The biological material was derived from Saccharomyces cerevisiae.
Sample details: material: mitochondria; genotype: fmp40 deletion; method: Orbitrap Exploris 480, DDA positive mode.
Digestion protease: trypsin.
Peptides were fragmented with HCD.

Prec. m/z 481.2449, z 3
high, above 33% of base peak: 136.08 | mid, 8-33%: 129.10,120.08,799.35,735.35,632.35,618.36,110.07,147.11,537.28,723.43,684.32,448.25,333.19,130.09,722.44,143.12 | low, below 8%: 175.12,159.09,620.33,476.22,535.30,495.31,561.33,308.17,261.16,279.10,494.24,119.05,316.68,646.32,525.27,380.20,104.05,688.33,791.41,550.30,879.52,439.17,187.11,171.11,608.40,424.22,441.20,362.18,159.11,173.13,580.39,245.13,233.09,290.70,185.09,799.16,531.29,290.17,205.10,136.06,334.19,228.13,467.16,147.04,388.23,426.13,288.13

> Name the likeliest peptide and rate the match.
ELHNIFYTYNK (secure)

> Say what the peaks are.
y1+ at 147.11; y2+ at 261.16; y3+ at 424.22; y4+ at 525.27; y5+ at 688.33; b3+ at 380.20; b4+ at 494.24; y1-H2O+ at 129.10; y1-NH3+ at 130.09; b3-H2O+ at 362.18; b4-H2O+ at 476.22; immonium H at 110.07; immonium F at 120.08; immonium Y at 136.08